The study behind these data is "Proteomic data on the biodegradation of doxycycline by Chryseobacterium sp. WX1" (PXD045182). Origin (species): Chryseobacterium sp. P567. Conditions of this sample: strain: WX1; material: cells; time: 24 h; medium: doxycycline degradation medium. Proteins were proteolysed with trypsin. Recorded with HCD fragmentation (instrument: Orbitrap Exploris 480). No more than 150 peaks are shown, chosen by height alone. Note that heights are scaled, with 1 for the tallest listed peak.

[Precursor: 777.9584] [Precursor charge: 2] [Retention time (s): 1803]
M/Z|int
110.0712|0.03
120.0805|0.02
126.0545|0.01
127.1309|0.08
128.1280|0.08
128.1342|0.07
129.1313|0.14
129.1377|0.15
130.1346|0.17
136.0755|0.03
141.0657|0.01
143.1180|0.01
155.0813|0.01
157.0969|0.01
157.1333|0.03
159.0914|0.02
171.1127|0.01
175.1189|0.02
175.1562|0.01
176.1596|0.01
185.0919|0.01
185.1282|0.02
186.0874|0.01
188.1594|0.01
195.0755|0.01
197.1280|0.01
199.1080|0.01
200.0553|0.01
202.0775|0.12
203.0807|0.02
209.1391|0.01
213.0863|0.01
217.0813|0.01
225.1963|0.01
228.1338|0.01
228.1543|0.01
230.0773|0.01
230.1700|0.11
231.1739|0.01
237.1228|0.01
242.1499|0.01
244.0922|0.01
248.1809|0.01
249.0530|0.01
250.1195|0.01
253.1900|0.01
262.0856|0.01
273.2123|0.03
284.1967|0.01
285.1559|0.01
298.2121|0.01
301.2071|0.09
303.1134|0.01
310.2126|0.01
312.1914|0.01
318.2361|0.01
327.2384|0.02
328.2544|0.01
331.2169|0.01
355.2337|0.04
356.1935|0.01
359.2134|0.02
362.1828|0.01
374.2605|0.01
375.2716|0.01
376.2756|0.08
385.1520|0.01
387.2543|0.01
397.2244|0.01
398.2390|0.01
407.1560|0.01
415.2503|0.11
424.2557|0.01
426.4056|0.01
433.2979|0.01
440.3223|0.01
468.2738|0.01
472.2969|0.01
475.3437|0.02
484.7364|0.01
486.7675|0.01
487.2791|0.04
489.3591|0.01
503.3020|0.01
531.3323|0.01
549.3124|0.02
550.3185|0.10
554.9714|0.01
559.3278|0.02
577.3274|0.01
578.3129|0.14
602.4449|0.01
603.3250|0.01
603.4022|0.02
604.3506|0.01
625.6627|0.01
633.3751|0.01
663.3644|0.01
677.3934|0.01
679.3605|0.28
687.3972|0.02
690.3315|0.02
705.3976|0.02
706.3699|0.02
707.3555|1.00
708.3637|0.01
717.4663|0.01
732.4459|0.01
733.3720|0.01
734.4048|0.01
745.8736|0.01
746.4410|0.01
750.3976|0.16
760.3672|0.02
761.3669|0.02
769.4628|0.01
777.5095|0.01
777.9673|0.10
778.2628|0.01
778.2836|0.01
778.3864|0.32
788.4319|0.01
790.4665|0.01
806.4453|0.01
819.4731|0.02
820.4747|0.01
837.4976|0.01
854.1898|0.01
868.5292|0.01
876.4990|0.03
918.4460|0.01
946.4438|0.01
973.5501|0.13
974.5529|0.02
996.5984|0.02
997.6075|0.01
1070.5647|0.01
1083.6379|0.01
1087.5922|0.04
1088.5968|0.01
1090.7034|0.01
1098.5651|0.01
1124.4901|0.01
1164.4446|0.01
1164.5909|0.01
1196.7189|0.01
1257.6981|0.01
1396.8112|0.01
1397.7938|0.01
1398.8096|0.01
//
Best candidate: AILGINPGSEQVK(tmt)
Chance of being right: 99%
Modifications: a TMT 6/10/11-plex tag on K13 | Formula: C66[13C]4H120N17[15N]O21 | Precursor error: +2.7 ppm | Explained intensity: 29% | Order not fixed by the main ion series: A1-I2
Fragment assignments: 127.1309 reporter ion, 128.1280 reporter ion, 128.1342 reporter ion, 129.1313 reporter ion, 129.1377 reporter ion, 130.1346 reporter ion, 157.1333 a2, 185.1282 b2, 230.1700 cleaved tag, 231.1739 cleaved tag 13C, 298.2121 b3, 327.2384 a4, 355.2337 b4, 376.2756 y1, 475.3437 y2, 487.2791 y7^2, 603.4022 y3, 732.4459 y4, 806.4453 b9-17, 819.4731 y5, 820.4747 y5 13C, 876.4990 y6, 973.5501 y7, 974.5529 y7 13C, 1070.5647 y8-17, 1087.5922 y8, 1088.5968 y8 13C, 1257.6981 y10